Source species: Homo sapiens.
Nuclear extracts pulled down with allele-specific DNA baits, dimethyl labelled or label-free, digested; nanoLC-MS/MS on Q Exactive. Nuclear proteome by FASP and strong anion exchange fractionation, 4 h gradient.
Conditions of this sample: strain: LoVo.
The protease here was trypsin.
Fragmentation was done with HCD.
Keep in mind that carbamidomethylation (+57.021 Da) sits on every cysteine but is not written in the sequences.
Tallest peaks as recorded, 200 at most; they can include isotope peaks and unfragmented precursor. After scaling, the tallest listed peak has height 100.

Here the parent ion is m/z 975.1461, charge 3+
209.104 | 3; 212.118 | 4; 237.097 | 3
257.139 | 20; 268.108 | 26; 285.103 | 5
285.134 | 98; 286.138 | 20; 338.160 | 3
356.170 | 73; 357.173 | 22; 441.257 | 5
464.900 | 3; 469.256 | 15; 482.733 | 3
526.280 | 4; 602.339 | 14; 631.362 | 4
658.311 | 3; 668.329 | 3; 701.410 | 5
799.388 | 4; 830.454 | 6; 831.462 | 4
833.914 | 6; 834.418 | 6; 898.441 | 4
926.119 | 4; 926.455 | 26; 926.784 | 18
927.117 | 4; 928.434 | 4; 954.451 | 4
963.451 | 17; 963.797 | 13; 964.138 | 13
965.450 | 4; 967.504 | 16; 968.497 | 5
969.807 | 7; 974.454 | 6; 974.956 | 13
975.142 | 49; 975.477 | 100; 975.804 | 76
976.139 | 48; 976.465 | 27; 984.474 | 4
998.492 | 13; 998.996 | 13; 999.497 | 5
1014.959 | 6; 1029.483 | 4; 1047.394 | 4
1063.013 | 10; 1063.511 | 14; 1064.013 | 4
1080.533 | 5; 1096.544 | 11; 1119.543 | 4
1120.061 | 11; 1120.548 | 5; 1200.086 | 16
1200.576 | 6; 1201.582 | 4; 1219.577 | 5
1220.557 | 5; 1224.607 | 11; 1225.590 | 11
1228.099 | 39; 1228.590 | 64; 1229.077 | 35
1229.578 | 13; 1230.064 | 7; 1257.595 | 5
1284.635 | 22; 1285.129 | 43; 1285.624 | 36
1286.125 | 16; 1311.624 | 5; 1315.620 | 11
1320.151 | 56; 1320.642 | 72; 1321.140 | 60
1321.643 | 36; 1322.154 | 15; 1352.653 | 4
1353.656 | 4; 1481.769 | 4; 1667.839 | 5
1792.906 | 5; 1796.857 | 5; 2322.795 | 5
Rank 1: FHAIGCLETVEGEKQQEHEVQWLR
Confidence: confident
Modified residues: only the fixed ones
Elemental formula: C128H195N37O40S
Error: +2.8 ppm
Intensity explained: 76%
Bond coverage: 19 of 23
Matched peaks: internal HA (209.10), a2 (257.14), b2 (285.13), internal VEG (286.14), b3-H2O (338.16), b3 (356.17), b3 M+1 (357.17), a4 (441.26), b4 (469.26), b5 (526.28), y4 (602.34), y10-NH3++ (668.33), y5 (701.41), b7 (799.39), y6 (830.45), y6 M+1 (831.46), y13++ (833.91), y13++ M+1 (834.42), y14++ (898.44), y23+++ (926.12), b8 (928.43), y7 (967.50), parent+++ (975.14), parent+++ M+1 (975.48), parent+++ M+2 (975.80), parent+++ M+3 (976.14), y16++ (998.49), y16++ M+1 (999.00), y16++ M+2 (999.50), b9 (1029.48), y17++ (1063.01), y17++ M+1 (1063.51), y17++ M+2 (1064.01), y8 (1096.54), y18++ (1119.54), y20-NH3++ (1219.58), y9 (1224.61), b21++ (1225.59), y20++ (1228.10), y20++ M+1 (1228.59), b11 (1257.60), y21++ (1284.64), y21++ M+1 (1285.13), y21++ M+2 (1285.62), y21++ M+3 (1286.13), y22-NH3++ (1311.62), y22++ (1320.15), y22++ M+1 (1320.64), y22++ M+2 (1321.14), y22++ M+3 (1321.64), y10 (1352.65), y10 M+1 (1353.66)